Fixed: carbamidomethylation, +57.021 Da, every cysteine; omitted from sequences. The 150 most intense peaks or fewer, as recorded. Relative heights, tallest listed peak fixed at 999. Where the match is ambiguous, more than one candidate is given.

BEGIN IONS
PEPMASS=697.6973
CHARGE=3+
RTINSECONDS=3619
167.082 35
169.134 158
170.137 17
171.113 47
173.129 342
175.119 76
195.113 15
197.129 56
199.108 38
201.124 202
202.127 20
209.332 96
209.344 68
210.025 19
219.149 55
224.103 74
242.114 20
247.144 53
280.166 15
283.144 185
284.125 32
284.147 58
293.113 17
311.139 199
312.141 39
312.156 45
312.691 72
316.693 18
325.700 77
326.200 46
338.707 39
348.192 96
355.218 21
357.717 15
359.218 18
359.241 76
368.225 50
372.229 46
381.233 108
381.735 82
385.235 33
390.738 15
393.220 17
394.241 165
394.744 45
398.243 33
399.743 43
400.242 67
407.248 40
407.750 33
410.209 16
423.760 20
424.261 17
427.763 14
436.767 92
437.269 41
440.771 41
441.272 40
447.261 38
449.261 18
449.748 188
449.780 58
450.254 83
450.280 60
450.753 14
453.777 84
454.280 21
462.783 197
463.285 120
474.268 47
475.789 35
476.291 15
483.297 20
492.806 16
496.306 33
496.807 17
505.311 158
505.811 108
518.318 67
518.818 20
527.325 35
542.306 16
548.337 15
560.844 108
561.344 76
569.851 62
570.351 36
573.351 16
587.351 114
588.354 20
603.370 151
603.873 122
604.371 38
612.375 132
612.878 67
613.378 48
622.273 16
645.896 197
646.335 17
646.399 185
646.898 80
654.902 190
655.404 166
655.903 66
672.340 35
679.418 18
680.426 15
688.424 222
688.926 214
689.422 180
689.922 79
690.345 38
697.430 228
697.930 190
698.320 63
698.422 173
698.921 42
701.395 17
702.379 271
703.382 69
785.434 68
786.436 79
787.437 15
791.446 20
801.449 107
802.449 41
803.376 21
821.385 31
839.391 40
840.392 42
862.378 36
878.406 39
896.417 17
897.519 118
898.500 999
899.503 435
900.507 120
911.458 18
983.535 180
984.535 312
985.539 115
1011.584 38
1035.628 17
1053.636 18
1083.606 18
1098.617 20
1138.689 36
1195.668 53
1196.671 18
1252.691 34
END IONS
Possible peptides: {"TVFVSSSMGPSIPVDIN[Deamidated]ALR": "99%"}
Explained intensity: 30%; Bonds covered: 14 of 19; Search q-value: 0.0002; Protein match: Large ribosomal subunit protein uL1 (rplA, P36236); Location: 212-231; Taxon: Synechocystis sp.; Order taken from the database: T1-V2, S5-M8, A18-L19
Annotation: 898.500 (y8); 899.503 (y8 M+1); 173.129 (a2); 702.379 (y6); 201.124 (b2); 900.507 (y8 M+2); 587.351 (y5); 801.449 (y7); 348.192 (b3); 175.119 (y1); 359.241 (y3); 224.103 (int(GPS-H2O)); 703.382 (y6 M+1); 1195.668 (y11); 474.268 (y4); 312.156 (int(PVD)); 840.392 (b8 M+1); 802.449 (y7 M+1); 839.391 (b8); 878.406 (b9-H2O); 690.345 (b7-H2O); 1011.584 (y9); 447.261 (b4); 1252.691 (y12); 821.385 (b8-H2O); 1098.617 (y10); 588.354 (y5 M+1); 202.127 (b2 M+1); 242.114 (int(GPS)); 1196.671 (y11 M+1); 896.417 (b9)

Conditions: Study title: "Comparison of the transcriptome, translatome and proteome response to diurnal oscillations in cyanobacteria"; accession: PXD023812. This one is from Synechocystis sp. PCC 6803 substr. GT-I. Recorded for this sample: strain: PCC 6803 substrain GT-I; material: cells; medium: BG-11; setting: turbidostat photobioreactor, artificial day-night light regime, 7% CO2. The digest was prepared with trypsin. Acquired on Q Exactive HF with HCD.